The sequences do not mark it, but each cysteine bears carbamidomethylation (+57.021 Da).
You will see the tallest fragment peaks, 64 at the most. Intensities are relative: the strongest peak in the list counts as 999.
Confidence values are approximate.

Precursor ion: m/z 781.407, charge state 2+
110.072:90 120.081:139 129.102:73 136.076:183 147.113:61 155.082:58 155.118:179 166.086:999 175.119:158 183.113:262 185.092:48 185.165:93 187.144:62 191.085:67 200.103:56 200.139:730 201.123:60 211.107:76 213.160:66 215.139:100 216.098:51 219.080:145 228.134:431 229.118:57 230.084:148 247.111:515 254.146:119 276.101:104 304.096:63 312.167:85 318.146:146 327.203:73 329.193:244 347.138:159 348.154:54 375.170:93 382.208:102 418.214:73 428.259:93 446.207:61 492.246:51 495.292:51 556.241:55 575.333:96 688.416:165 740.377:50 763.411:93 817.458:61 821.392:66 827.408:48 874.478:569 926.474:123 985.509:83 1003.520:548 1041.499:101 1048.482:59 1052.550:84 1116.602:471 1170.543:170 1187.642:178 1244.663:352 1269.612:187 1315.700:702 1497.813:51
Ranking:
1. VM(ox)AGALEGELFVGPR (prob. 99%)
Share of listed intensity explained: 54%
Cleavages seen: 12 of 14
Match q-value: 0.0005
Precursor neutral mass: 1560.799 Da
Identified fragments:
ion	m/z
y1	175.12
y3	329.19
y4	428.26
y5	575.33
y6	688.42
y7	817.46
y8	874.48
y9	1003.52
y10	1116.60
y11	1187.64
y12	1244.66
y13	1315.70
b2	247.11
b3	318.15
b4	375.17
b5	446.21
y3-NH3	312.17
y9-H2O	985.51
b2-CH4SO	183.11
b5-CH4SO	382.21
b6-CH4SO	495.29
a5	418.21
int GP	155.08
int M(ox)A-CO	191.09
int AGA	200.10
int M(ox)A	219.08
int M(ox)AG	276.10
int M(ox)AGA	347.14
immonium F	120.08

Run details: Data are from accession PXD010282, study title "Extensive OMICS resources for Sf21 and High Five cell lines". The study covers Spodoptera frugiperda and Trichoplusia ni. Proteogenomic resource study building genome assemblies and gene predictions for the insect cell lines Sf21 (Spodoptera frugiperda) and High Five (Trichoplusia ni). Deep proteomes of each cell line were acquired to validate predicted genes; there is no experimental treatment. Recorded for this sample: strain: Sf21; material: cells; extract: tryptic peptides, high pH reversed-phase prefractionated; method: MaxQuant Andromeda peak list, HCD FTMS. Digestion protease: trypsin. The peak lists were processed by MaxQuant, which moves fragments of known charge to their 1+ m/z.